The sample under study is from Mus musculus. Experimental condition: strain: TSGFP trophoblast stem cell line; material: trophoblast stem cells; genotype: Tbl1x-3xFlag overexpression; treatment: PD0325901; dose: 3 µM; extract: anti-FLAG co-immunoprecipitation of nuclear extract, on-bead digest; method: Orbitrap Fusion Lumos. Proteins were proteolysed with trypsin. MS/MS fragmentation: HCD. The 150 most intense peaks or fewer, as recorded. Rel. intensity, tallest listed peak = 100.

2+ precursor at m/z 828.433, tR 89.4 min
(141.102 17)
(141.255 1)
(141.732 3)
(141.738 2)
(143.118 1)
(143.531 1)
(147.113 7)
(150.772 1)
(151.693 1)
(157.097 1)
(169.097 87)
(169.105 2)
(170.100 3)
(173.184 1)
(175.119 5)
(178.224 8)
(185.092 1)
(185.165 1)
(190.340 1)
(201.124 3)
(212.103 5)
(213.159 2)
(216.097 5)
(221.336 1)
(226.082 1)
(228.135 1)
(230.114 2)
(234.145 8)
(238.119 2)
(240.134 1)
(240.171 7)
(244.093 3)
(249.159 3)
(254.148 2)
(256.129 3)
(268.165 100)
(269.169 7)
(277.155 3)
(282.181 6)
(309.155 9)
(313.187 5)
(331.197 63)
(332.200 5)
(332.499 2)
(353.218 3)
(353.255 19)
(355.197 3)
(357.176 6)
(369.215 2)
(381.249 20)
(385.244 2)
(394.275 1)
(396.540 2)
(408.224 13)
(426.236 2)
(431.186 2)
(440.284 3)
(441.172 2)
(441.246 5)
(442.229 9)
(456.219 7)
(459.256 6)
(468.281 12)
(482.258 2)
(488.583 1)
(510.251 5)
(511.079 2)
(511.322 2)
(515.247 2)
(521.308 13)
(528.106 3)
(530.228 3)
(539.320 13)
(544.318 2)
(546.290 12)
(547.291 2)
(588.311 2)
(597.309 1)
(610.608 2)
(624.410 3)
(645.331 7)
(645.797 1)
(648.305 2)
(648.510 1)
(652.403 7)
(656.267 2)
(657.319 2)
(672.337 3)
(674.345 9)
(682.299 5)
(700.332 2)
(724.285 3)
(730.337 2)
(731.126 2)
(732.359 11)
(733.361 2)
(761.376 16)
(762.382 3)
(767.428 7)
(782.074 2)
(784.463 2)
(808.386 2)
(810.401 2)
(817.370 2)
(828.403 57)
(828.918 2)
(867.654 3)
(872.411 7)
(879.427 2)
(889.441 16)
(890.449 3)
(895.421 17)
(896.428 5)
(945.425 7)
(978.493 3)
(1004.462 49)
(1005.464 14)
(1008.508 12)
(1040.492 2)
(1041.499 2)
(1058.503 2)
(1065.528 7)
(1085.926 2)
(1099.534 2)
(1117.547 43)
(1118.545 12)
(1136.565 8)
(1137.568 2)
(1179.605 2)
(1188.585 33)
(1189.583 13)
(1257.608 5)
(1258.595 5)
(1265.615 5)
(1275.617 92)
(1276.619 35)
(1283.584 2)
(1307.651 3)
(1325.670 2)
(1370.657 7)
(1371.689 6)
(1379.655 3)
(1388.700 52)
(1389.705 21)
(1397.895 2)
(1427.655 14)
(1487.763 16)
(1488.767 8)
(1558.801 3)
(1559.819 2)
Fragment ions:
268.165  b3
1275.617  y12
169.097  b2
331.197  y3
1388.700  y13
1004.462  y9
1117.547  y10
1276.619  y12 13C
1188.585  y11
1389.705  y13 13C
381.249  b4
353.255  a4
141.102  a2
889.441  y8
761.376  y7
1487.763  y14
1005.464  y9 13C
539.320  b6
521.308  b6-18
1189.583  y11 13C
546.290  y5
1118.545  y10 13C
468.281  b5
442.229  y4-17
674.345  y6
234.145  y2
1488.767  y14 13C
767.428  b8
872.411  y8-17
269.169  b3 13C
652.403  b7
240.171  a3
147.113  y1
357.176  int(LDQ)
459.256  y4
441.246  y4-18
332.200  y3 13C
1258.595  y12-17
1257.608  y12-18
313.187  y3-18
216.097  int(QS)
762.382  y7 13C
890.449  y8 13C
244.093  int(DQ)
624.410  a7
170.100  b2 13C
1558.801  y15
201.124  int(LS)
1307.651  b13-18
440.284  a5
1179.605  b12-18
511.322  a6
657.319  y6-17
431.186  int(QSQS)
1099.534  y10-18
213.159  int(VL)
547.291  y5 13C
1325.670  b13
385.244  int(LSAL)
185.165  int(VL-28)
185.092  int(PS)
157.097  int(PS-28)
Proposed peptide: PAVLSALDQSQSQPSK
Estimated probability: 0.99
Modifications: none
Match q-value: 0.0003
Protein: Serine/arginine repetitive matrix protein 2 (Srrm2, Q8BTI8)
Organism: Mus musculus
Order not fixed by the main ion series: none